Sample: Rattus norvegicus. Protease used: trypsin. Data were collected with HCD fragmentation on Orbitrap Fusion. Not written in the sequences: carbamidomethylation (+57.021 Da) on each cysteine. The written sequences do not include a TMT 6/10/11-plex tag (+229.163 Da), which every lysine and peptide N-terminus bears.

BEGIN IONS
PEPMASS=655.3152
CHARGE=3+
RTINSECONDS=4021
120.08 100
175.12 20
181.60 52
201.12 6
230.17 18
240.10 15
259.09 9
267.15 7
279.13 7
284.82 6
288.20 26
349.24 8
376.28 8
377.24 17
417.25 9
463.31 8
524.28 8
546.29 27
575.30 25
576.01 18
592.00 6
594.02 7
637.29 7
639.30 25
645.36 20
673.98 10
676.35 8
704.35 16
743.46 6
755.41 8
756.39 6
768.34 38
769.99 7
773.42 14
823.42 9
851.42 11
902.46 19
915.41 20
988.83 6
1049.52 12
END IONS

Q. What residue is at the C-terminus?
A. Arginine, R.

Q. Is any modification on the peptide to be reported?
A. Yes. To report: oxidation on M2.

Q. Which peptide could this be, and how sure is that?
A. FM[Oxidation]DEFFEQVEEIR, 0.99

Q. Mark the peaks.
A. {"imm(F)": 120.08, "y1": 175.12, "intact tag": 230.17, "internal EE": 259.09, "y2": 288.20, "a1": 349.24, "b1": 377.24, "y3": 417.25, "b2": 524.28, "y4": 546.29, "b3-CH4SO": 575.30, "b3": 639.30, "y5": 645.36, "b4-CH4SO": 704.35, "y6-H2O": 755.41, "y6-NH3": 756.39, "b4": 768.34, "y6": 773.42, "b5-CH4SO": 851.42, "y7": 902.46, "b5": 915.41, "y8": 1049.52}

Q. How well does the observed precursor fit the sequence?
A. The m/z calculates to 655.3151, so the error is +0.1 ppm.

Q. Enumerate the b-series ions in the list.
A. b1, b2, b3, b4 and b5.

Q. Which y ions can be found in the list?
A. y1, y2, y3, y4, y5, y6, y7 and y8.